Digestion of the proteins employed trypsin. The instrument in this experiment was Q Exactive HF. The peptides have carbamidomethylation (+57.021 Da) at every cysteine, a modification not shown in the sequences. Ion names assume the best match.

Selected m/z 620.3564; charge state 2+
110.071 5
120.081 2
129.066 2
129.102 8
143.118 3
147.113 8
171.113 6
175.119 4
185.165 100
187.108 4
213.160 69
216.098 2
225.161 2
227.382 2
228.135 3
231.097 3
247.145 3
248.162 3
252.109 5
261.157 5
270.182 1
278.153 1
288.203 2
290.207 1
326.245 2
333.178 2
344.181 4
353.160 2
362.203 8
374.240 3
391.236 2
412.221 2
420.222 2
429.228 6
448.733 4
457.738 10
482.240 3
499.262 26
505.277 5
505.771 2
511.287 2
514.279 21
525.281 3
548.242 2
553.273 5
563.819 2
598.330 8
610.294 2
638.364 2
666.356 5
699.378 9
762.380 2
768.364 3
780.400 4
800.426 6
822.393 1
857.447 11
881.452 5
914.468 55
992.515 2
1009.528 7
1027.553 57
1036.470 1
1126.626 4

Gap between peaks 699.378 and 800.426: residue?
Difference 101.048, in line with threonine (T) (residue mass 101.048).

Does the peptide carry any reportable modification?
No, none.

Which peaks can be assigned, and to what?
147.113,y1
248.162,y2
362.203,y3
499.262,y4
598.330,y5
699.378,y6
800.426,y7
857.447,y8
429.228,y8++
914.468,y9
457.738,y9++
1027.553,y10
514.279,y10++
1126.626,y11
563.819,y11++
213.160,b2
326.245,b3
129.102,y1-H2O
482.240,y4-NH3
420.222,y8-H2O++
448.733,y9-H2O++
505.277,y10-H2O++
505.771,y10-NH3++
185.165,a2
143.118,internal LG-CO
171.113,internal LG
216.098,internal NT
228.135,internal LGG
252.109,internal HN
270.182,internal VLG
110.071,immonium H

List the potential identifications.
1) IVLGGTTVHNTK | 99%

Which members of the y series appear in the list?
y1, y2, y3, y4, y5, y6, y7, y8, y9, y10 and y11.